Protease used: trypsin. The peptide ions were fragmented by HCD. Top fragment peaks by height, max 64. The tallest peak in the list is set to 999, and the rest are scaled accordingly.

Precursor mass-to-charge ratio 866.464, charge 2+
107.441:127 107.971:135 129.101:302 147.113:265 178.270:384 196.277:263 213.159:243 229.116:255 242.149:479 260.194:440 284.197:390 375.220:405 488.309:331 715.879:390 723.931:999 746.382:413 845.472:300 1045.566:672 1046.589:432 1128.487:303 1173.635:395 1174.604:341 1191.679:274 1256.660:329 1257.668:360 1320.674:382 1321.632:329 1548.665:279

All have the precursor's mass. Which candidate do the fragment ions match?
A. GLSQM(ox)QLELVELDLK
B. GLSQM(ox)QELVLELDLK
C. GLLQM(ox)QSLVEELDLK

Select C (GLLQM(ox)QSLVEELDLK).

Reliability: 0.99
Fragment matches:
y1-H2O	129.101
y1	147.113
y2	260.194
b3	284.197
y3	375.220
y4	488.309
y6	746.382
y7	845.472
y9	1045.566
y10	1173.635
y11	1320.674